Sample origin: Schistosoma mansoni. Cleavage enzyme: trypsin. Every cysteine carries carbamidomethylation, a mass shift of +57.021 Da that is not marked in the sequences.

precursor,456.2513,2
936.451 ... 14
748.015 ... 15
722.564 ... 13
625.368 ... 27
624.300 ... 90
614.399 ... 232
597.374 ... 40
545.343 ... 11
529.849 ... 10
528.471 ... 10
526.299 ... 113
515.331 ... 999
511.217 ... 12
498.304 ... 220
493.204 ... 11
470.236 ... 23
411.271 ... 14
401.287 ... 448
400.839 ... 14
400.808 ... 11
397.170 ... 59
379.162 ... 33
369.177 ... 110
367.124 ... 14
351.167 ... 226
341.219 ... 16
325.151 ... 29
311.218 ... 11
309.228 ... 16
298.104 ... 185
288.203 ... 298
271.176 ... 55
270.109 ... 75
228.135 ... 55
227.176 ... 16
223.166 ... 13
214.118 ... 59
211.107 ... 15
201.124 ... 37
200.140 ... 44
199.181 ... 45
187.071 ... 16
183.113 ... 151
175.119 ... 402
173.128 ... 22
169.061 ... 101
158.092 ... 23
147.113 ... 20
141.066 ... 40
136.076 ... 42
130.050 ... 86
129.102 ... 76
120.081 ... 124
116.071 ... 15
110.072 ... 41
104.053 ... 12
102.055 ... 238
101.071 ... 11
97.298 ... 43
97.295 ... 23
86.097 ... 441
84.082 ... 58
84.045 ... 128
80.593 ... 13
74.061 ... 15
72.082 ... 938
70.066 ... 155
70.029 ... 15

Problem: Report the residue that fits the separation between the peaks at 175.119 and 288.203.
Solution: The separation is 113.084, consistent with leucine or isoleucine (L/I) at residue mass 113.084.

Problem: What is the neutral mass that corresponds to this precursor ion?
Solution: By the relation M = (m/z − 1.00728) × 2, M is 910.488 Da.

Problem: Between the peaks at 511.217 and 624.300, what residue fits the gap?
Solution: Here the gap is 113.083, a match for leucine or isoleucine (L/I) with its residue mass of 113.084.

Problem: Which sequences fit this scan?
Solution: {"(pyro)-QGEVNLIR": "99%"}

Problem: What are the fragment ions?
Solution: [(72.082, "immonium V"), (84.045, "a1"), (86.097, "immonium L/I"), (101.071, "immonium Q"), (102.055, "immonium E"), (141.066, "a2"), (158.092, "y1-17"), (169.061, "b2"), (175.119, "y1"), (187.071, "int(GE)"), (199.181, "int(LI-28)"), (200.140, "int(NL-28)"), (214.118, "int(VN)"), (227.176, "int(LI)"), (228.135, "int(NL)"), (270.109, "a3"), (271.176, "y2-17"), (288.203, "y2"), (298.104, "b3"), (341.219, "int(NLI)"), (369.177, "a4"), (379.162, "b4-18"), (397.170, "b4"), (401.287, "y3"), (493.204, "b5-18"), (498.304, "y4-17"), (511.217, "b5"), (515.331, "y4"), (597.374, "y5-17"), (614.399, "y5"), (624.300, "b6")]